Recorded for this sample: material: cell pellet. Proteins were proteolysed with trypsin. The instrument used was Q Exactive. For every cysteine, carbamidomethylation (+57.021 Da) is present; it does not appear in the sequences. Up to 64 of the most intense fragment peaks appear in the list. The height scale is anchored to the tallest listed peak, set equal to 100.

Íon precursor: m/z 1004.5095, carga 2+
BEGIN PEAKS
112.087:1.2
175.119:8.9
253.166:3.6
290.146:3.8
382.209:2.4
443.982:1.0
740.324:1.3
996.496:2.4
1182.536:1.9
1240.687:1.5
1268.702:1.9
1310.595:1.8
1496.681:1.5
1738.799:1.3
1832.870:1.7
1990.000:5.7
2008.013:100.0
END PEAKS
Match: IRELSVQSANGIYSAEDR
Probability correct: 0.90
Mods: none; Formula: C84H138N26O31; Calculated monoisotopic mass: 2007.0021 Da; Error: +1.2 ppm; Bonds covered: 7 of 17; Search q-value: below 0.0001; Neutral mass: 2007.004 Da; Order not fixed by the main ion series: I1-R2, E3-L4, S5-V6, S8-I12, Y13-E16
Peak assignments: {"y1": 175.119, "y2": 290.146, "y6": 740.324, "y11": 1182.536, "y12": 1310.595, "y14": 1496.681, "y16": 1738.799, "b12": 1268.702, "b2-NH3": 253.166, "b3-NH3": 382.209, "p": 2008.013, "imm R-NH3": 112.087}